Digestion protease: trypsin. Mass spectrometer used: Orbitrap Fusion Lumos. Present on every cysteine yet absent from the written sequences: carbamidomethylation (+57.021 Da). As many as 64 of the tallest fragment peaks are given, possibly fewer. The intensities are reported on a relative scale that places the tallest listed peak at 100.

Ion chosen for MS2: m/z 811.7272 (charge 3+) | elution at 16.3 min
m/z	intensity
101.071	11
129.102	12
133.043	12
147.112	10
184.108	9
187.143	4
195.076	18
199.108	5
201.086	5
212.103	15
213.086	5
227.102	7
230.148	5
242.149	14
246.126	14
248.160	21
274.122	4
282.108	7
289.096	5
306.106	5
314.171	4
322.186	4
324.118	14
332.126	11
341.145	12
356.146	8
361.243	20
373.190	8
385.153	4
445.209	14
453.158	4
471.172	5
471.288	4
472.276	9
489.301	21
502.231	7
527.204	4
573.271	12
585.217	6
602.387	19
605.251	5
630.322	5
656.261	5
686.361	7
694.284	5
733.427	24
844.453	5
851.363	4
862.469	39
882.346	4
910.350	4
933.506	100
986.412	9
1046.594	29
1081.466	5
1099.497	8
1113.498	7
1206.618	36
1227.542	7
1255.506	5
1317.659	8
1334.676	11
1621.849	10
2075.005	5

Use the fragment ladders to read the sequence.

The neutral mass calculated from the precursor m/z 811.7272 and charge 3+ is 2432.160 Da.

y-ion ladder, read starting at the C-terminus, from H2O plus a proton (19.018):
y1 147.112: +128.094 = K
y2 248.160: +101.048 = T
y3 361.243: +113.083 = L/I
y4 489.301: +128.058 = Q
y5 602.387: +113.086 = L/I
y6 733.427: +131.040 = M
y7 862.469: +129.042 = E
y8 933.506: +71.037 = A
y9 1046.594: +113.088 = L/I
y10 1206.618: +160.024 = C(+57.02)
y11 1334.676: +128.058 = Q
Last y -> MH+ (whole peptide): 1098.49 = an open gap

b ions, from the N-terminus, starting at a proton (1.007):
b2 212.103: +211.096 = a gap that fits N + P (order open)
b3 341.145: +129.042 = E
b5 585.217: +244.072 = a gap that fits D + E, or M(+15.99) + P (order open)
b? 986.412: +401.195 = an open gap
b? 1099.497: +113.085 = L/I
b? 1227.542: +128.045 = Q

Combined: [211.096 Da]E[244.072 Da][401.195 Da]LQCLAEMLQLTK. These steps give only the mass of each gap. Mass does not tell L from I, so L stands for either.

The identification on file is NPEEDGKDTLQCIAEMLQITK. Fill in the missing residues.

Gap 211.096 -> NP (211.096)
Gap 244.072 -> ED (244.070)
Gap 401.195 -> GKDT (401.191)
Peptide mass: 2432.156 Da (calculated).

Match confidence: 0.99
Labelled peaks: 101.071 Imm-Q; 129.102 y1-H2O+; 133.043 Imm-C(cam); 147.112 y1+; 184.108 a2+; 195.076 b2-NH3+; 199.108 internal-PE-CO; 201.086 internal-AE; 212.103 b2+; 227.102 internal-PE; 230.148 y2-H2O+; 242.149 internal-LQ; 246.126 internal-CI-CO; 248.160 y2+; 274.122 internal-CI; 289.096 internal-QC; 314.171 internal-IAE; 324.118 b3-NH3+; 332.126 internal-AEM; 341.145 b3+; 356.146 internal-PEE; 361.243 y3+; 373.190 internal-MLQ; 445.209 internal-IAEM; 453.158 b4-NH3+; 471.172 internal-PEED; 471.288 y4-H2O+; 472.276 y4-NH3+; 489.301 y4+; 502.231 internal-EMLQ; 585.217 b5+; 602.387 y5+; 694.284 b12++; 733.427 y6+; 844.453 y7-H2O+; 862.469 y7+; 933.506 y8+; 986.412 b9+; 1046.594 y9+; 1081.466 b10-H2O+; 1099.497 b10+; 1206.618 y10+; 1227.542 b11+; 1317.659 y11-NH3+; 1334.676 y11+; 2075.005 y18-H2O+